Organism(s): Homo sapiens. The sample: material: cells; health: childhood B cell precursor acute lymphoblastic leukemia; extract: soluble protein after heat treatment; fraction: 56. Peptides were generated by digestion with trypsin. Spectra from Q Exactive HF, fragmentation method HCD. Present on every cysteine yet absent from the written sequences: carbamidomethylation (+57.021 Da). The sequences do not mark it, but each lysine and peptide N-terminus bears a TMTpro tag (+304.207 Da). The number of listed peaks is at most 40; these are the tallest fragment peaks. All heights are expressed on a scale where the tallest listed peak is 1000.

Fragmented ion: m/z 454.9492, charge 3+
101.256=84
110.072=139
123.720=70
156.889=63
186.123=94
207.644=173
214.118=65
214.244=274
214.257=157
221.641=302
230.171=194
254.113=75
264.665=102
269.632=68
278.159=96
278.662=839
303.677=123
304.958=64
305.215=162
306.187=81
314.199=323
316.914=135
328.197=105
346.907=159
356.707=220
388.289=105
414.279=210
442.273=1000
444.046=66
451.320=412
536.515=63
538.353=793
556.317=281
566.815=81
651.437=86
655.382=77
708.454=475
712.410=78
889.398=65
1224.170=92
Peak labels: 110.072: immonium H, 186.123: int NV-CO, 214.118: int NV, 221.641: b1^2, 278.662: b2^2, 305.215: tag ion, 328.197: b3^2, 356.707: b4^2, 414.279: a1, 442.273: b1, 451.320: y1, 538.353: y2, 556.317: b2, 651.437: y3, 655.382: b3, 708.454: y4, 712.410: b4
Best match: HNVGLSK, probability 99%
Mods: only the fixed ones; Precursor error: -1.4 ppm; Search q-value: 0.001; Protein match: Heterogeneous nuclear ribonucleoprotein D0 (HNRNPD, Q14103); Location: 245-251; Protein's organism: Homo sapiens; Measured neutral mass: 1361.826 Da; Cleavage: one end was not made by the enzyme; Order not shown by the fragments: none